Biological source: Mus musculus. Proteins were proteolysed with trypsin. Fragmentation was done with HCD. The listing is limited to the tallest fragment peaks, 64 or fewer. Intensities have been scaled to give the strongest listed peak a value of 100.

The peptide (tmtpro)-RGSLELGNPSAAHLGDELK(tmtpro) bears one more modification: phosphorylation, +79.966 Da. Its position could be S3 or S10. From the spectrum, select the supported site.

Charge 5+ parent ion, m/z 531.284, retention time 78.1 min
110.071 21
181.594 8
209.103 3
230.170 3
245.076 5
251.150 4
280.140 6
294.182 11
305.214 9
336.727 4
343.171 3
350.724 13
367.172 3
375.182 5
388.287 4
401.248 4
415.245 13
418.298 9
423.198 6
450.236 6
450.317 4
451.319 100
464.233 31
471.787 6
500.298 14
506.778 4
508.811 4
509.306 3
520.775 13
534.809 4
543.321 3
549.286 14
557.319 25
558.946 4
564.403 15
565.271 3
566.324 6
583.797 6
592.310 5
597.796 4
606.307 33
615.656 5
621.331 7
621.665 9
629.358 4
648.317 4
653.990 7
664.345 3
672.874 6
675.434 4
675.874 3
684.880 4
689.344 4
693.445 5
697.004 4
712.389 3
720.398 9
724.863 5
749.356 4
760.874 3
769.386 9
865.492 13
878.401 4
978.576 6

Fits S3, not S10: b5++ at 464.233, b7++ at 549.286 and b8++ at 606.307. The modified site is S3, giving (tmtpro)-RGS(ph)LELGNPSAAHLGDELK(tmtpro).

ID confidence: 0.99
Peak annotations: 110.071 (imm H), 209.103 (internal AH), 245.076 (internal DE), 251.150 (internal HL), 280.140 (internal AAH), 294.182 (b3-H3PO4++), 305.214 (intact tag), 343.171 (b3++), 350.724 (b4-H3PO4++), 367.172 (internal SAAH), 415.245 (b5-H3PO4++), 423.198 (internal HLGD), 451.319 (y1), 464.233 (b5++), 471.787 (b6-H3PO4++), 500.298 (b7-H3PO4++), 520.775 (b6++), 549.286 (b7++), 557.319 (b8-H3PO4++), 558.946 (b13+++), 564.403 (y2), 597.796 (b8-NH3++), 606.307 (b8++), 629.358 (y9++), 653.990 (b16+++), 672.874 (y10++), 675.434 (y3-H2O), 684.880 (b11-H3PO4++), 689.344 (b10-H2O++), 693.445 (y3), 697.004 (b17+++), 712.389 (y11-H2O++), 720.398 (b12-H3PO4++), 724.863 (b11-H2O++), 760.874 (b12-NH3++), 769.386 (b12++), 865.492 (y5), 978.576 (y6)